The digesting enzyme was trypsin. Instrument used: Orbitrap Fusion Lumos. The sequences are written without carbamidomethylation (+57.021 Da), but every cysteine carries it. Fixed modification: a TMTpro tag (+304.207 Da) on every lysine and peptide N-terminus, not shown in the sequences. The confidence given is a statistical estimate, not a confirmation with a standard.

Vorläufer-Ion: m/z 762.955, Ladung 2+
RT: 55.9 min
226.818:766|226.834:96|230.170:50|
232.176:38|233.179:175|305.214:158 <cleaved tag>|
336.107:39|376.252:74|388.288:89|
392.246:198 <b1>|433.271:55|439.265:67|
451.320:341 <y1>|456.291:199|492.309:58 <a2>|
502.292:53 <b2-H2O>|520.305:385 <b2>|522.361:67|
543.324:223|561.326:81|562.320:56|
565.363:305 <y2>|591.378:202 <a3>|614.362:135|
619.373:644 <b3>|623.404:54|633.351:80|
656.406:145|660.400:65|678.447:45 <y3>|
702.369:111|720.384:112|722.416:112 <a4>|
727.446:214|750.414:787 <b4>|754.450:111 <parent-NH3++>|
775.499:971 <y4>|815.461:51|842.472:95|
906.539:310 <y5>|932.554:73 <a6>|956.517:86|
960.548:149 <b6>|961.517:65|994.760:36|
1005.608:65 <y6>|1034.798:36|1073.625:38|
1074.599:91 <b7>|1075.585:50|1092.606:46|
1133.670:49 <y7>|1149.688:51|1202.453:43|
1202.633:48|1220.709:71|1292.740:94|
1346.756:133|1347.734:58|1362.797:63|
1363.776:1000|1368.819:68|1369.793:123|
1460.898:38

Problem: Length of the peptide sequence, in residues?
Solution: 8 residues long.

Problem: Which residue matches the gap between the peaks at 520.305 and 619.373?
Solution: The gap amounts to 99.068; the matching residue is valine (V) at residue mass 99.068.

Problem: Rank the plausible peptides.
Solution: SQVMPINK - 0.99